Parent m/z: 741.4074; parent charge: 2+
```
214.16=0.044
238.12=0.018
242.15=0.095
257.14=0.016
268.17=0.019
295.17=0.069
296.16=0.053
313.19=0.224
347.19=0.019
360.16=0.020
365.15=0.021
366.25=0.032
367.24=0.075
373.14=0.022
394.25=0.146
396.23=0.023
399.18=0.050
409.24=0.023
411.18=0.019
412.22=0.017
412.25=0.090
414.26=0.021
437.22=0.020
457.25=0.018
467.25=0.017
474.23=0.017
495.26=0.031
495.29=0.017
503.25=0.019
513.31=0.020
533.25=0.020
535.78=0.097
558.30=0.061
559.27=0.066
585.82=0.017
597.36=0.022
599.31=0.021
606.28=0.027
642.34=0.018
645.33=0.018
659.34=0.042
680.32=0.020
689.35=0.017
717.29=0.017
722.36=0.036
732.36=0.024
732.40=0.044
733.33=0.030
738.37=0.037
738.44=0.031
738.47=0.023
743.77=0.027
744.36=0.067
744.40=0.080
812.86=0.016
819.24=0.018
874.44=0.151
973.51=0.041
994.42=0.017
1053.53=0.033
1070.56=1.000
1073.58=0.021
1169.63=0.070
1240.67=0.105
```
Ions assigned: {"214.16": "a2", "242.15": "b2", "268.17": "int. AVP", "295.17": "b3-H2O", "296.16": "b3-NH3", "313.19": "b3", "367.24": "int. AVPV", "394.25": "b4-H2O", "412.22": "int. PVSQ", "412.25": "b4", "535.78": "y10++", "558.30": "y5", "659.34": "y6", "732.40": "prec-H2O++", "874.44": "y8", "973.51": "y9", "1053.53": "y10-NH3", "1070.56": "y10", "1169.63": "y11", "1240.67": "y12"}
Rank 1: QIAVPVSQTPGQTR 0.99
Modifications: none
Calculated mass: 1480.7998 Da
Matched intensity: 69%
Bonds covered: 7 of 13
Measured neutral mass: 1480.800 Da
Order not fixed by the main ion series: Q1-I2, S7-Q8, P10-R14

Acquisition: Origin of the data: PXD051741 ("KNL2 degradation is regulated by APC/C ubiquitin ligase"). The specimen is from Arabidopsis thaliana. Experimental condition: extract: IgG bead affinity purification, in-gel tryptic digest. Digest: trypsin. Run on maXis.